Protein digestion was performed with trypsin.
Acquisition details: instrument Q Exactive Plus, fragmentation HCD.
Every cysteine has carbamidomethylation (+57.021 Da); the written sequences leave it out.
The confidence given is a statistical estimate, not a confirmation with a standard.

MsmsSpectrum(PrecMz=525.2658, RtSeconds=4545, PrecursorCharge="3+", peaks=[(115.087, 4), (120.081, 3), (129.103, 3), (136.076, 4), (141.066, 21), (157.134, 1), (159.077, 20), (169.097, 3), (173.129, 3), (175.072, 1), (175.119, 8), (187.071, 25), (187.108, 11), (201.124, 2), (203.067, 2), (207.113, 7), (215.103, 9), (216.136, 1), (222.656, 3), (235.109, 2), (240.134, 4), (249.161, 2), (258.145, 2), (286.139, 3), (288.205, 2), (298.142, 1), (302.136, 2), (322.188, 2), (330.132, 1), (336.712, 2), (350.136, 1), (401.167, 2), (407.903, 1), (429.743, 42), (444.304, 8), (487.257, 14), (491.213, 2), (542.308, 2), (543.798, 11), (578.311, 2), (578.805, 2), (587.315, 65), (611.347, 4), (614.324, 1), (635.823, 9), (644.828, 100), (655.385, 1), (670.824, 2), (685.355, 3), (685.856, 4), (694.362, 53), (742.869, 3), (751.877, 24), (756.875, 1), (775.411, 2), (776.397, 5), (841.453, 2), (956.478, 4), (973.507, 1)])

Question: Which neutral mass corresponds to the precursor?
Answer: By the relation M = (m/z − 1.00728) × 3, M is 1572.776 Da.

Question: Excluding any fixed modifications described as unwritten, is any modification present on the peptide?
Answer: Nope.

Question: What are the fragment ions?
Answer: {"y1 +R": 175.119, "y2 +L": 288.205, "y3 +R": 444.304, "y3^2+": 222.656, "y5^2+ +ID": 336.712, "y7^2+ +GE": 429.743, "y8 +D": 973.507, "y8^2+": 487.257, "y9^2+ +L": 543.798, "y10^2+ +S": 587.315, "y11^2+ +D": 644.828, "y12^2+ +V": 694.362, "y13^2+ +D": 751.877, "b2 +AD": 187.071, "b3 +V": 286.139, "b4 +D": 401.167, "y4-NH3": 542.308, "y5-NH3": 655.385, "y7-NH3": 841.453, "y8-NH3": 956.478, "y10-H2O^2+": 578.311, "y10-NH3^2+": 578.805, "y11-H2O^2+": 635.823, "y12-H2O^2+": 685.355, "y12-NH3^2+": 685.856, "y13-H2O^2+": 742.869, "a2": 159.077, "a3": 258.145, "int. SL-CO": 173.129, "int. DS-CO": 175.072, "int. DV-CO": 187.108, "int. SL": 201.124, "int. DS": 203.067, "int. DV": 215.103, "int. VDS": 302.136, "int. DVD": 330.132}

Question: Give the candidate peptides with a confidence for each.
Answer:
- ADVDSLDGEIDRLR (99%)